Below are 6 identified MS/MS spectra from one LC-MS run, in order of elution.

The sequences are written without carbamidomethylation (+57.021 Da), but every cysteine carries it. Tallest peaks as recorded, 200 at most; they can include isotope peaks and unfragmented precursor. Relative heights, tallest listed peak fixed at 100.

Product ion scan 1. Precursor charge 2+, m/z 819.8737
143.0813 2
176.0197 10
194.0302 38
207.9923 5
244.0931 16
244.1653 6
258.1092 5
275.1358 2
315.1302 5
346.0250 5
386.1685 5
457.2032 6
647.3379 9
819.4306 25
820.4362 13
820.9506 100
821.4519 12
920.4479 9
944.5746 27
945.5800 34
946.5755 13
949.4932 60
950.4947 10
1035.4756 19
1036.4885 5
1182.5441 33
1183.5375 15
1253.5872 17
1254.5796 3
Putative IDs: {"AADQAFDSWSQTSPK": "confident"}
Monoisotopic mass: 1637.7322 Da
Error: +0.4 ppm
Organism: Pseudomonas putida
Measured neutral mass: 1637.733 Da
Peaks accounted for: [(143.0813, "b2"), (244.1653, "y2"), (258.1092, "b3"), (315.1302, "internal-ADQ"), (386.1685, "b4"), (457.2032, "b5"), (647.3379, "y6"), (920.4479, "y8"), (1035.4756, "y9"), (1182.5441, "y10"), (1183.5375, "y10 isotope"), (1253.5872, "y11"), (1254.5796, "y11 isotope")]

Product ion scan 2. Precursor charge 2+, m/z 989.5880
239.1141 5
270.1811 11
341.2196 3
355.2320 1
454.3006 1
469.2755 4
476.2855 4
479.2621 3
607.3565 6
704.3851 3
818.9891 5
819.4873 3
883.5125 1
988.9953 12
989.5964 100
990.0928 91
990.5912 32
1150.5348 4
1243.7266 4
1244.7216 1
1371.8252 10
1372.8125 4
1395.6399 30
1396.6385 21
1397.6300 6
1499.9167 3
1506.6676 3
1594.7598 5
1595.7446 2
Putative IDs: {"LVEHKKDVVILLDSITR": "fairly confident"}
Monoisotopic mass: 1977.1623 Da
Error: -0.4 ppm
Organism: Pseudomonas putida
Measured neutral mass: 1977.161 Da
Peaks accounted for: [(476.2855, "y4"), (479.2621, "b4"), (607.3565, "b5"), (818.9891, "y14++"), (819.4873, "y14++ isotope"), (883.5125, "y15++"), (1243.7266, "y11"), (1244.7216, "y11 isotope"), (1371.8252, "y12"), (1499.9167, "y13")]

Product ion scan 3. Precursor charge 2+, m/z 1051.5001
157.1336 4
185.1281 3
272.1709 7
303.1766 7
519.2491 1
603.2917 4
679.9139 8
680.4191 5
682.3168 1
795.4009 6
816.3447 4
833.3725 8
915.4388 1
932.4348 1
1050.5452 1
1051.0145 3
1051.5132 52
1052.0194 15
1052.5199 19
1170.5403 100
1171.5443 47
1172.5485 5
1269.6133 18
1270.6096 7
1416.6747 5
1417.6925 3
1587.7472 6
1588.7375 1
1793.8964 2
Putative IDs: {"ALADGSGNFVPYDLYTDAGR": "fairly confident"}
Monoisotopic mass: 2100.9752 Da
Error: +4.9 ppm
Organism: Pseudomonas putida
Measured neutral mass: 2100.986 Da
Peaks accounted for: [(157.1336, "a2"), (185.1281, "b2"), (303.1766, "y3"), (519.2491, "y5"), (682.3168, "y6"), (795.4009, "y7"), (816.3447, "b9-NH3"), (833.3725, "b9"), (915.4388, "b10-NH3"), (932.4348, "b10"), (1170.5403, "y10"), (1171.5443, "y10 isotope"), (1172.5485, "y10 2nd isotope"), (1269.6133, "y11"), (1270.6096, "y11 isotope"), (1416.6747, "y12"), (1587.7472, "y14"), (1588.7375, "y14 isotope")]

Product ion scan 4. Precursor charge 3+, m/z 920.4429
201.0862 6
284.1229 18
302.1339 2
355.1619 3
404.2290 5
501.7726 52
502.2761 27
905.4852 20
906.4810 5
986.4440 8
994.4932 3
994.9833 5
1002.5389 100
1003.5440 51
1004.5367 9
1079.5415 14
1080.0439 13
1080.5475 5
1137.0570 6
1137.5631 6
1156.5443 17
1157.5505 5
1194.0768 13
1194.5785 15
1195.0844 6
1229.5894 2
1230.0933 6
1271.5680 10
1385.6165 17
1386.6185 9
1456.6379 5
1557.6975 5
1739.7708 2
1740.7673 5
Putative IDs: {"EATANDGLDELREDLDPPGYLAWAK": "fairly confident"}
Monoisotopic mass: 2758.3086 Da
Error: -0.6 ppm
Organism: Pseudomonas putida
Measured neutral mass: 2758.307 Da
Peaks accounted for: [(201.0862, "b2"), (284.1229, "b3-H2O"), (302.1339, "b3"), (355.1619, "b4-H2O"), (404.2290, "y3"), (501.7726, "y9++"), (502.2761, "y9++ isotope"), (905.4852, "y8"), (906.4810, "y8 isotope"), (994.4932, "y17++"), (1002.5389, "y9"), (1003.5440, "y9 isotope"), (1079.5415, "y19++"), (1080.0439, "y19++ isotope"), (1080.5475, "y19++ 2nd isotope"), (1137.0570, "y20++"), (1137.5631, "y20++ isotope"), (1194.0768, "y21++"), (1194.5785, "y21++ isotope"), (1195.0844, "y21++ 2nd isotope"), (1229.5894, "y22++"), (1230.0933, "y22++ isotope"), (1739.7708, "b16-H2O"), (1740.7673, "b16-H2O isotope")]

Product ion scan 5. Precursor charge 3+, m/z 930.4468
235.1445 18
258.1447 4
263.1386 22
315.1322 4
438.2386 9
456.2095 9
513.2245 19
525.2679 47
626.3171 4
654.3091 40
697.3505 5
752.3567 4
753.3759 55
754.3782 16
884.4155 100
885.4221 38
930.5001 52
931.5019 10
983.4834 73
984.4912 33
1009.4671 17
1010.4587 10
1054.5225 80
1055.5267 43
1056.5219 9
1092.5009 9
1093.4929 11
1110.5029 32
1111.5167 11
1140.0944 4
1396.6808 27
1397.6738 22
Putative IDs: {"YVVENFQETPSVGDGLAVMVESYQK": "confident"}
Monoisotopic mass: 2788.3266 Da
Error: -2.9 ppm
Organism: Pseudomonas putida
Measured neutral mass: 2788.319 Da
Peaks accounted for: [(235.1445, "a2"), (258.1447, "y2-NH3"), (263.1386, "b2"), (438.2386, "y3"), (456.2095, "internal-QETP"), (525.2679, "y4"), (654.3091, "y5"), (752.3567, "b6"), (753.3759, "y6"), (754.3782, "y6 isotope"), (884.4155, "y7"), (885.4221, "y7 isotope"), (983.4834, "y8"), (984.4912, "y8 isotope"), (1009.4671, "b8"), (1054.5225, "y9"), (1055.5267, "y9 isotope"), (1056.5219, "y9 2nd isotope"), (1092.5009, "b9-H2O"), (1093.4929, "b9-NH3"), (1110.5029, "b9"), (1396.6808, "y13"), (1397.6738, "y13 isotope")]

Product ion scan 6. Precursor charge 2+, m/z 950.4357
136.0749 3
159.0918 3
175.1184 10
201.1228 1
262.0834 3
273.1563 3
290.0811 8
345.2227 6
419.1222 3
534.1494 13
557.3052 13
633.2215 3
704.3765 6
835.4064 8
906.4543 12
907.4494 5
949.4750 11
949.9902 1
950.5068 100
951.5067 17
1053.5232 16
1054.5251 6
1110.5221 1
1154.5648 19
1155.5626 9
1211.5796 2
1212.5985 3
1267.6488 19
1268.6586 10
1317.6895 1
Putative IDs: {"CEEDVLTFAMFPDIGR": "confident"}
Monoisotopic mass: 1898.8543 Da
Error: +1.4 ppm
Organism: Pseudomonas putida
Measured neutral mass: 1898.857 Da
Peaks accounted for: [(175.1184, "y1"), (262.0834, "a2"), (290.0811, "b2"), (345.2227, "y3"), (419.1222, "b3"), (534.1494, "b4"), (557.3052, "y5"), (633.2215, "b5"), (704.3765, "y6"), (835.4064, "y7"), (906.4543, "y8"), (907.4494, "y8 isotope"), (1053.5232, "y9"), (1054.5251, "y9 isotope"), (1154.5648, "y10"), (1155.5626, "y10 isotope"), (1267.6488, "y11"), (1268.6586, "y11 isotope")]

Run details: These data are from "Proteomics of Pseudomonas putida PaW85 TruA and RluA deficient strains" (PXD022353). Sample organism: Pseudomonas putida KT2440. Conditions of this sample: strain: PaW85 (KT2440 isogenic); material: whole cells; genotype: rluA deletion; medium: M9 glucose + casamino acids; time: mid-log phase. Digestion of the proteins employed trypsin. The experiment used LTQ Orbitrap XL as its mass spectrometer.